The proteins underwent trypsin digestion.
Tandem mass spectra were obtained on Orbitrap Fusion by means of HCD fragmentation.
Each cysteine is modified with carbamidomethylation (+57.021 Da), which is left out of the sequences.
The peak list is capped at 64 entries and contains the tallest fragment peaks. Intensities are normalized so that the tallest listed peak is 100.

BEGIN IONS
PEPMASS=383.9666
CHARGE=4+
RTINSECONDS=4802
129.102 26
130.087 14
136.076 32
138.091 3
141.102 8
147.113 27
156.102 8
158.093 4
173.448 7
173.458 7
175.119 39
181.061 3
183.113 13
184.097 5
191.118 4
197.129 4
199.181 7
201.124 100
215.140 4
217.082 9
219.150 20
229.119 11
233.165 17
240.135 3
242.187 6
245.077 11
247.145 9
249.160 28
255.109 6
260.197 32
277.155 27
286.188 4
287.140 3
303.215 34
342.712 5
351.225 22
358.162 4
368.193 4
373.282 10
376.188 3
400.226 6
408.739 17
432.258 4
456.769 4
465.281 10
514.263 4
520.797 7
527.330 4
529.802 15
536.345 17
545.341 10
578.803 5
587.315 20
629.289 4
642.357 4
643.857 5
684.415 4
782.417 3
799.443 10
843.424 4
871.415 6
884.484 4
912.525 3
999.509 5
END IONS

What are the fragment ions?
175.119 y1 | 303.215 y2 | 351.225 y5^2 | 587.315 y9^2 | 219.150 a2 | 408.739 y6^2 | 529.802 y8^2 | 799.443 y6-NH3 | 545.341 y4 | 465.281 y7^2 | 247.145 b2 | 520.797 y8-H2O^2 | 400.226 y6-NH3^2 | 643.857 y10^2 | 342.712 y5-NH3^2 | 578.803 y9-NH3^2 | 286.188 y2-NH3 | 514.263 internal-EIDR | 432.258 y3 | 527.330 y4-H2O | 158.093 y1-NH3 | 358.162 internal-LDE | 456.769 y7-NH3^2 | 684.415 y5-NH3 | 376.188 internal-FLD | 912.525 y7-NH3

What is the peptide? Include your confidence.
VFLDEIDRIEKR
Estimated confidence: secure

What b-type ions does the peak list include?
b2.